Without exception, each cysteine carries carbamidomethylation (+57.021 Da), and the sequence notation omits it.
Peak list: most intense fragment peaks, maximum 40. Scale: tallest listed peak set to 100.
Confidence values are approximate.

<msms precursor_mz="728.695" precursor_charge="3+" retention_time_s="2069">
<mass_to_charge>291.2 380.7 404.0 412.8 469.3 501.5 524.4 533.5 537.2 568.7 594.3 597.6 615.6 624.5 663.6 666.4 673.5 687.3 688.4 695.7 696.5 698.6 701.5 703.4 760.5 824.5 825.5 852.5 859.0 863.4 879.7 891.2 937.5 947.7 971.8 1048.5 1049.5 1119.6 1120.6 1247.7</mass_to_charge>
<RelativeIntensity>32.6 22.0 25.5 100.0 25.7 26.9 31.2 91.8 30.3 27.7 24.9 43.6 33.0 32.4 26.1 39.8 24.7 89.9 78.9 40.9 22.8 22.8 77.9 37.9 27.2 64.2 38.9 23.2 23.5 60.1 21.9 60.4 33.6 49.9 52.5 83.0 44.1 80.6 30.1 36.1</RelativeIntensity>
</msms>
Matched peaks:
b6 2+	412.8
b8 2+	533.5
b5	687.3
y10	1048.5
y11	1119.6
b6	824.5
b15 2+	891.2
y8	863.4
b16 2+	947.7
y10 M+1	1049.5
b10 2+	597.6
b6 M+1	825.5
y7	703.4
y12	1247.7
b7	937.5
y3	291.2
y12 2+	624.5
y11 M+1	1120.6
b9 2+	568.7
b7 2+	469.3
b15 3+	594.3
Potential peptides:
- [+42.0106]-M[+15.9949]REIVHIQAGQCGNQIGSK	0.99
Mods: acetylation on the N-terminus and oxidation on M1
Formula: C89H150N30O30S2
Theoretical neutral mass: 2183.0576 Da
Backbone bonds with an ion: 10 of 18
Observed mass: 2183.063 Da

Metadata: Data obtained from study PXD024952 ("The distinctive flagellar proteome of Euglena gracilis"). The sample is from Euglena gracilis. Sample conditions: strain: Z1; medium: Hutner's medium; material: flagellar fraction. Enzyme used for proteolysis: trypsin. Instrument: LTQ Orbitrap Velos, CID. The fragment scans are low resolution (about ±0.5 m/z).